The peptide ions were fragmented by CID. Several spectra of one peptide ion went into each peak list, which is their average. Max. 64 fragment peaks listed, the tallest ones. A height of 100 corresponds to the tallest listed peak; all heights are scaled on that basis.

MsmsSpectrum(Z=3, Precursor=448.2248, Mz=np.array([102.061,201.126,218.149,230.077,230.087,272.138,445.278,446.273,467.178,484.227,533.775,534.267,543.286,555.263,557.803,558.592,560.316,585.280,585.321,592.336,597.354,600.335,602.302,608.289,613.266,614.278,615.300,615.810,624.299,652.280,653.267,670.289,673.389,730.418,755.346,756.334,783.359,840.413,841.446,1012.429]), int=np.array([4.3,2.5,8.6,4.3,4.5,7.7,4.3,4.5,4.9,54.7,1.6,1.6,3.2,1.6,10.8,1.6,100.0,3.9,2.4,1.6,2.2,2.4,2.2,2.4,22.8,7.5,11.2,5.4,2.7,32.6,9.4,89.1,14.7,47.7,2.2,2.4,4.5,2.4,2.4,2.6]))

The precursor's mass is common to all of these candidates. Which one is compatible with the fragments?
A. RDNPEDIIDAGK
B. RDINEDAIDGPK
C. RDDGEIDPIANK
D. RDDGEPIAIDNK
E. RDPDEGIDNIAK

E
Count of matched b and y ions: 2 for A, 2 for B, 2 for C, 6 for D and 11 for E.

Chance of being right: 0.99
Peak labels: 218.149 (y2+) | 445.278 (y4+) | 560.316 (y5+) | 673.389 (y6+) | 730.418 (y7+) | 272.138 (b2+) | 484.227 (b4+) | 613.266 (b5+) | 670.289 (b6+) | 783.359 (b7+) | 1012.429 (b9+) | 201.126 (y2-NH3+) | 543.286 (y5-NH3+) | 841.446 (y8-H2O+) | 585.280 (y11-NH3++) | 467.178 (b4-NH3+) | 652.280 (b6-H2O+) | 653.267 (b6-NH3+) | 230.077 (internal DN) | 614.278 (b5+ M+1)